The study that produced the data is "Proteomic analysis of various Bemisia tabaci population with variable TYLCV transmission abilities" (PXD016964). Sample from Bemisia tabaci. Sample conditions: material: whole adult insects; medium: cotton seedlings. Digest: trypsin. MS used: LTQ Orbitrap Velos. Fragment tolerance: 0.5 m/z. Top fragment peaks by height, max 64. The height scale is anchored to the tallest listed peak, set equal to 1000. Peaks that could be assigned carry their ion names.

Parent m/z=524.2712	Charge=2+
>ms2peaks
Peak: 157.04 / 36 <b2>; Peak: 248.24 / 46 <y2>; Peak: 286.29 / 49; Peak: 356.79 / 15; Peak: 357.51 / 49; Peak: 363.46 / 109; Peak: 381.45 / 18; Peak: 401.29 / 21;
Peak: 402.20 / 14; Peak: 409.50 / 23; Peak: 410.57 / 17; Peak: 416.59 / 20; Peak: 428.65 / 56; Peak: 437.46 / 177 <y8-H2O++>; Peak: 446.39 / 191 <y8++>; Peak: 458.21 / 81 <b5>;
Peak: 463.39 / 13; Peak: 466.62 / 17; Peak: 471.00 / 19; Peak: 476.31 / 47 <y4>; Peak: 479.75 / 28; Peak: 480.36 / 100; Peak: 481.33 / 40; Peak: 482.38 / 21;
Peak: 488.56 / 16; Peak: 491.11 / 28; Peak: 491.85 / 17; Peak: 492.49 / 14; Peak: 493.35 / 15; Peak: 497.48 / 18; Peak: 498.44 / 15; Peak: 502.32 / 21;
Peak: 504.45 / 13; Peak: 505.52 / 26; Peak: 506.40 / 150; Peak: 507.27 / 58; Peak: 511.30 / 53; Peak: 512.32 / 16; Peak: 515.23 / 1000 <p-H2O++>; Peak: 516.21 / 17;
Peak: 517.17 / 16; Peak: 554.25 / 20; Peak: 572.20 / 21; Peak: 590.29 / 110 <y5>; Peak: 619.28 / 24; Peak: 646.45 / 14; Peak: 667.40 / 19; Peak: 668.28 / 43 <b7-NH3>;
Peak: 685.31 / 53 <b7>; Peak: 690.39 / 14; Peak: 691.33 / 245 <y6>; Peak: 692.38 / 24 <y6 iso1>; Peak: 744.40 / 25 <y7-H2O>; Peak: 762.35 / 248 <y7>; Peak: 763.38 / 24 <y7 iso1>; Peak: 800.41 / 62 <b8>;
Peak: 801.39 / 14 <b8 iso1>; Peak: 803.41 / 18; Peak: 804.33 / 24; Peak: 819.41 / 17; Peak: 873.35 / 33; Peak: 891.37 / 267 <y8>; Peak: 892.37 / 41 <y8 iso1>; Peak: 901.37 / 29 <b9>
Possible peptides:
  GVEATNIDTK, 0.99
Matched intensity: 68%